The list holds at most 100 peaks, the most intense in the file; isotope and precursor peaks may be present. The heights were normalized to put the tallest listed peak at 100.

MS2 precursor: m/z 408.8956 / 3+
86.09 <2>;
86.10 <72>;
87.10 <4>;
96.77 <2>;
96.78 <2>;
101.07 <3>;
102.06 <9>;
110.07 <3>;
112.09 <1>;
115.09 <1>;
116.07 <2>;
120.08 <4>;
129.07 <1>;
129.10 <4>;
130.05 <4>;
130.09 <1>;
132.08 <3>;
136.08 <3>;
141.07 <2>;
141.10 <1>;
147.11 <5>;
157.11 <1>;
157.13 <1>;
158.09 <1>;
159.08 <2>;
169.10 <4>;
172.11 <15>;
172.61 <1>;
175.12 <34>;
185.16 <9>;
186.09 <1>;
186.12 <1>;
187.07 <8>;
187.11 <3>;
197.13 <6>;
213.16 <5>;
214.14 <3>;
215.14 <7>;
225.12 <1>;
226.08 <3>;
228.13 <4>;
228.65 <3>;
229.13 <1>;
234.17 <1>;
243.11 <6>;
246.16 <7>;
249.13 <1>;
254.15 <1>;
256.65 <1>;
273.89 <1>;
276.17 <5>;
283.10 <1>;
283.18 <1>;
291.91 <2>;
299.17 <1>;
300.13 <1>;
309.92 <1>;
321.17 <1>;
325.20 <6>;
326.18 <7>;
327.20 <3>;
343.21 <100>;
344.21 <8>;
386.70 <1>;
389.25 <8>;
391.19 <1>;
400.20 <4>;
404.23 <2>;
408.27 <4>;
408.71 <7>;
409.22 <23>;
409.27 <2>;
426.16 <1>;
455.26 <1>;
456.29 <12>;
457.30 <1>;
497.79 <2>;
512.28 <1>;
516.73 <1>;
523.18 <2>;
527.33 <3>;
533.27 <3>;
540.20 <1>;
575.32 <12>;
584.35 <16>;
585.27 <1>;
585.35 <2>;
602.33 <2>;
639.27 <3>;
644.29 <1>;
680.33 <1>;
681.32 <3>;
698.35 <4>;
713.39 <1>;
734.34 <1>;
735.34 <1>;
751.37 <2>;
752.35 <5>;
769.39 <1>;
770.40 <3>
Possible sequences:
1. VINQGEGAIPAR	secure
Bond coverage: 10 of 11 | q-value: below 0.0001 | Source protein: FKBP-type 22 kDa peptidyl-prolyl cis-trans isomerase (fklB, P0A9L3) | Organism: Escherichia coli | Neutral mass: 1223.665 Da | Residues whose order the peaks leave open: V1-I2
Ion assignments: 86.10 L/I immonium, 87.10 L/I immonium iso1, 101.07 Q immonium, 102.06 E immonium, 112.09 R-NH3 immonium, 129.07 int GA, 141.10 int PA-CO, 157.11 y(1)-H2O+, 158.09 y(1)-NH3+, 159.08 int GE-CO, 169.10 int PA, 172.11 y(3)++, 172.61 y(3)++ iso1, 175.12 y(1)+, 185.16 a(2)+, 186.09 int QG, 187.07 int GE, 213.16 b(2)+, 228.13 int IN, 228.65 y(4)++, 229.13 y(2)-NH3+, 243.11 int NQ, 246.16 y(2)+, 300.13 int NQG, 325.20 y(3)-H2O+, 326.18 y(3)-NH3+, 327.20 b(3)+, 343.21 y(3)+, 344.21 y(3)+ iso1, 455.26 b(4)+, 456.29 y(4)+, 457.30 y(4)+ iso1, 512.28 b(5)+, 527.33 y(5)+, 584.35 y(6)+, 585.35 y(6)+ iso1, 680.33 b(7)-H2O+, 681.32 b(7)-NH3+, 698.35 b(7)+, 751.37 b(8)-H2O+, 752.35 b(8)-NH3+, 769.39 b(8)+

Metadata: The study's record names Escherichia coli and Bacillus subtilis subsp. subtilis 6051-HGW. Experimental condition: strain: K12; material: cells; medium: M9 minimal medium with glucose; treatment: glucose-2-13C labeling; dose: 0% 13C2 glucose (natural abundance). Protease for the digest: trypsin. Measured on Q Exactive Plus (HCD).